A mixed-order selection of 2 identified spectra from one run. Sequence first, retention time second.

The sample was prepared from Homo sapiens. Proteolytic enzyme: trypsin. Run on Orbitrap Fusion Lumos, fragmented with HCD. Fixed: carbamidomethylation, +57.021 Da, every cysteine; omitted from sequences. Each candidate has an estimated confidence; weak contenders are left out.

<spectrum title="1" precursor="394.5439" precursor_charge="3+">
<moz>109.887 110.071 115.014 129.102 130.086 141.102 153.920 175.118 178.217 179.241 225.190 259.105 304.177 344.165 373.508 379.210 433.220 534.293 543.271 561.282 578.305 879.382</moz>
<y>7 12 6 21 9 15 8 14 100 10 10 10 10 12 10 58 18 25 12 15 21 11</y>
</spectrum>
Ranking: {"RFEQK[GG]GFR": "high"}
Marked peaks: y1 (175.118), y3 (379.210), b2 (304.177), b3 (433.220), b4 (561.282), b4-H2O (543.271)
RT (min): 34.2

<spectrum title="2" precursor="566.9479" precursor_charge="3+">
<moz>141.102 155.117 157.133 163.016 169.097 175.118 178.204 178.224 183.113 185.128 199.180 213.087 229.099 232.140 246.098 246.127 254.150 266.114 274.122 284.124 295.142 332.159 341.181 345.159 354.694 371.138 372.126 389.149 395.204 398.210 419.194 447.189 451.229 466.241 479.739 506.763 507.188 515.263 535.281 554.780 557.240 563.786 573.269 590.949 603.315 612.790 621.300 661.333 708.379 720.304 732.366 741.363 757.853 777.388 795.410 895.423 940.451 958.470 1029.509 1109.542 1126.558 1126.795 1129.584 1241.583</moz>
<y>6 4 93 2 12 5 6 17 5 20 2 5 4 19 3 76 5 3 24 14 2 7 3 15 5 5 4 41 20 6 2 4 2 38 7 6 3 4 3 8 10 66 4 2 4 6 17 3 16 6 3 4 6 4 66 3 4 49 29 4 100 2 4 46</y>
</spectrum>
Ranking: {"AICIDPAYSK[GG]AYGR": "high"}
Marked peaks: y1 (175.118), y2 (232.140), y3 (395.204), y4 (466.241), y5 (708.379), y5++ (354.694), y6 (795.410), y6++ (398.210), y7 (958.470), y7++ (479.739), y8 (1029.509), y8++ (515.263), y9 (1126.558), y9++ (563.786), y10 (1241.583), y10++ (621.300), y12++ (757.853), b2 (185.128), b3 (345.159), b5 (573.269), b7 (741.363), y7-H2O (940.451), y9-NH3 (1109.542), y9-H2O++ (554.780), y10-NH3++ (612.790), a2 (157.133), int PA-CO (141.102), int PA (169.097), int DP (213.087), int IC-CO (246.127), int IC (274.122), int DPA (284.124), int PAY (332.159), int CID (389.149), int PAYS (419.194), int DPAY (447.189), int PAYSK[GG] (661.333), int PAYSK[GG]A (732.366)
RT (min): 58.1